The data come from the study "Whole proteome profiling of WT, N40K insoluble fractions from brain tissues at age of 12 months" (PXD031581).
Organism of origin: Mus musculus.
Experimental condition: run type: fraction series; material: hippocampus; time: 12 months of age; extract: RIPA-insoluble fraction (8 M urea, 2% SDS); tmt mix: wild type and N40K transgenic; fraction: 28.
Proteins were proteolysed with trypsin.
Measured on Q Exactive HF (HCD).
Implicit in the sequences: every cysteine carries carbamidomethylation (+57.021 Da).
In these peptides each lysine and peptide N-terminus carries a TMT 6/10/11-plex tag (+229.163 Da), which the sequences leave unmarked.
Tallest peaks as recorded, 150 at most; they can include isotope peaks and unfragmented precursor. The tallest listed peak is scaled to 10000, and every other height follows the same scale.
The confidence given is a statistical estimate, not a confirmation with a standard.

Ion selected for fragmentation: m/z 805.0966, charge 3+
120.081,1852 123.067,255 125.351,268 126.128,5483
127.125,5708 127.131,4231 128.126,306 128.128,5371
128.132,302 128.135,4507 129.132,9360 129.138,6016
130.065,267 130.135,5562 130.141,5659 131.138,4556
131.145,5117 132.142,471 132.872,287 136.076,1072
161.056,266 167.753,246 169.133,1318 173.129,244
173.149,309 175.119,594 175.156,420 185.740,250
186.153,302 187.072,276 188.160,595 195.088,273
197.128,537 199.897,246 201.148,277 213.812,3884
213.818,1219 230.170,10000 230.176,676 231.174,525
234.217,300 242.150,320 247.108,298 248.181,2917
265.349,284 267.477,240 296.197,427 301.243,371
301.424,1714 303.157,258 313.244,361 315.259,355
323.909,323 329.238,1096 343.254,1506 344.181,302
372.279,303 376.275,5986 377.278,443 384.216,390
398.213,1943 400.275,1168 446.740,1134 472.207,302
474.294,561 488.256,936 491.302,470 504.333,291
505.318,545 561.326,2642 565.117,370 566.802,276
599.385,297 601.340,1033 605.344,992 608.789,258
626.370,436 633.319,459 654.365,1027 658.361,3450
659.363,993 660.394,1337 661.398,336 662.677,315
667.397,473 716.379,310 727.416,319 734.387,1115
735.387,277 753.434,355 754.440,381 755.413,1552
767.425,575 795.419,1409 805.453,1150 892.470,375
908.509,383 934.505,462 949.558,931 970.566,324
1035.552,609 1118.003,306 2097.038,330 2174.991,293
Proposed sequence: EELGHLQNDLTSLENDK (prob. 0.99)
Formula: C97[13C]8H171N25[15N]2O37; Monoisotopic mass: 2412.2538 Da; Precursor mass error: +5.9 ppm; Matched intensity: 68%; Backbone bonds with an ion: 12 of 16; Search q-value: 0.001; Protein: Protein POF1B (Pof1b, Q8K4L4); Protein's organism: Mus musculus; Neutral mass: 2412.268 Da; Order not shown by the fragments: E1-E2, Q7-D9, S12-L13
Matched peaks: 126.128 (reporter ion), 127.125 (reporter ion), 127.131 (reporter ion), 128.126 (reporter ion), 128.128 (reporter ion), 128.132 (reporter ion), 128.135 (reporter ion), 129.132 (reporter ion), 129.138 (reporter ion), 130.135 (reporter ion), 130.141 (reporter ion), 131.138 (reporter ion), 131.145 (reporter ion), 132.142 (reporter ion isotope), 230.170 (intact tag), 231.174 (intact tag isotope), 376.275 (y1), 377.278 (y1 isotope), 398.213 (b5 2+), 488.256 (b2), 491.302 (y2), 566.802 (b8-H2O 2+), 601.340 (b3), 605.344 (y3), 633.319 (b9 2+), 658.361 (b4), 659.363 (b4 isotope), 716.379 (y4-H2O), 734.387 (y4), 735.387 (y4 isotope), 767.425 (a5), 795.419 (b5), 908.509 (b6), 934.505 (y6), 1035.552 (y7)